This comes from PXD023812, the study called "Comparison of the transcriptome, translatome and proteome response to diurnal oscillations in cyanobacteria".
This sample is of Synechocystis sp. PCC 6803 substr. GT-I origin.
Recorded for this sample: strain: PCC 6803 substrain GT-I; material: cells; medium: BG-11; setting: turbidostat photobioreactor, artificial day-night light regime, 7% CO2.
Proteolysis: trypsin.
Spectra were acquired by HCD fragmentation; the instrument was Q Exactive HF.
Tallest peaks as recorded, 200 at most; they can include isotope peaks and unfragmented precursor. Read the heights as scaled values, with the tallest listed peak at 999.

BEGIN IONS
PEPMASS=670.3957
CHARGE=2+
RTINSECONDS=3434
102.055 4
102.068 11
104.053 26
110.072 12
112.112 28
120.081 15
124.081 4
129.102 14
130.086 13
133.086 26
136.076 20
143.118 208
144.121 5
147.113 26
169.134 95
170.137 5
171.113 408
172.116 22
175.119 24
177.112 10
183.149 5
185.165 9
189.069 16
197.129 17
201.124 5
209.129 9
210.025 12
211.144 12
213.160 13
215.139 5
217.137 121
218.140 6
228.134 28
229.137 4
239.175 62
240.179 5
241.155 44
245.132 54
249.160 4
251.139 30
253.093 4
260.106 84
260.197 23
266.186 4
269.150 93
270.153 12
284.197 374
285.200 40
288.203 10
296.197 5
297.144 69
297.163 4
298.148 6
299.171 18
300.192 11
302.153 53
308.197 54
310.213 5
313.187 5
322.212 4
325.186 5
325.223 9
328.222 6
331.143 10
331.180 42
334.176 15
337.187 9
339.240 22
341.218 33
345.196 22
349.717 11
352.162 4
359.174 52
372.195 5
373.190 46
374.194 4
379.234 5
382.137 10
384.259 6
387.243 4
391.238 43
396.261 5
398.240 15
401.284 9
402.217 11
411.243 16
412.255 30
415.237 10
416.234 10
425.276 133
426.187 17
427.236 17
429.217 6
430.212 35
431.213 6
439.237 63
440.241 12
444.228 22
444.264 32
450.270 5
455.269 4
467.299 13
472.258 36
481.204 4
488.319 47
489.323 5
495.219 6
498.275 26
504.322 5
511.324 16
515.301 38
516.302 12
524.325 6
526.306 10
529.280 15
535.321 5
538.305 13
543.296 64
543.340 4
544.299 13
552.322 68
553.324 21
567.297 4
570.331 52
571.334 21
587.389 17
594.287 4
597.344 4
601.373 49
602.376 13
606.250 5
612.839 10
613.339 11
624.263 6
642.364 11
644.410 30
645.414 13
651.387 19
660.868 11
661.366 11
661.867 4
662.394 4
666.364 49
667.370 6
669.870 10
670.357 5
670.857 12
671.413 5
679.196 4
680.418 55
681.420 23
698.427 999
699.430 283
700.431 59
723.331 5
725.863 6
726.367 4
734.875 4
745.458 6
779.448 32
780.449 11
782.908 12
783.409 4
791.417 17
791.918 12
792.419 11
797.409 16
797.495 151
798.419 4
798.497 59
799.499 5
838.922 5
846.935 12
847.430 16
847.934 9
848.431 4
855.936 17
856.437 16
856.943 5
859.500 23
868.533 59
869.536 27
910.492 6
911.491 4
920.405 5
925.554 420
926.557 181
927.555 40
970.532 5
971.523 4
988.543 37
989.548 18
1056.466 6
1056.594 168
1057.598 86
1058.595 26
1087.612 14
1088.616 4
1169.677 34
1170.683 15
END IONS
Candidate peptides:
1. AVLMGAVPPLMLK (0.99)
PTMs: none
Formula: C62H110N14O14S2
Calculated mass: 1338.7767 Da
Error: +0.1 ppm
Intensity explained: 71%
Backbone bonds with an ion: 11 of 12
Protein: Non-heme chloroperoxidase (sll5080, Q6ZEQ0)
Residues: 116-128
Protein's organism: Synechocystis sp.
Observed mass: 1338.777 Da
Matched peaks: 104.053: M immonium; 129.102: y_1-H2O; 130.086: y_1-NH3; 143.118: a_2; 144.121: a_2 iso1; 147.113: y_1; 169.134: int(VP-CO); 170.137: int(VP-CO) iso1; 171.113: b_2; 172.116: b_2 iso1; 183.149: int(PL-CO); 185.165: int(VL-CO); 189.069: int(MG); 197.129: int(VP); 211.144: int(PL); 213.160: int(VL); 217.137: int(LM-CO); 218.140: int(LM-CO) iso1; 228.134: int(GAV); 229.137: int(GAV) iso1; 245.132: int(LM); 260.106: int(MGA); 260.197: y_2; 266.186: b_3-H2O; 284.197: b_3; 285.200: b_3 iso1; 302.153: int(LMG); 308.197: int(PPL); 325.186: int(GAVP); 349.717: y_6++; 359.174: int(MGAV); 373.190: int(LMGA); 374.194: int(LMGA) iso1; 387.243: a_4; 391.238: y_3; 415.237: b_4; 439.237: int(PPLM); 440.241: int(PPLM) iso1; 444.264: a_5; 455.269: int(PLML); 472.258: b_5; 504.322: y_4; 515.301: a_6; 516.302: a_6 iso1; 543.296: b_6; 544.299: b_6 iso1; 552.322: int(PPLML); 553.324: int(PPLML) iso1; 601.373: y_5; 602.376: y_5 iso1; 642.364: b_7; 698.427: y_6; 699.430: y_6 iso1; 700.431: y_6 iso2; 797.495: y_7; 798.497: y_7 iso1; 799.499: y_7 iso2; 868.533: y_8; 869.536: y_8 iso1; 925.554: y_9; 926.557: y_9 iso1; 927.555: y_9 iso2; 1056.594: y_10; 1057.598: y_10 iso1; 1058.595: y_10 iso2; 1169.677: y_11; 1170.683: y_11 iso1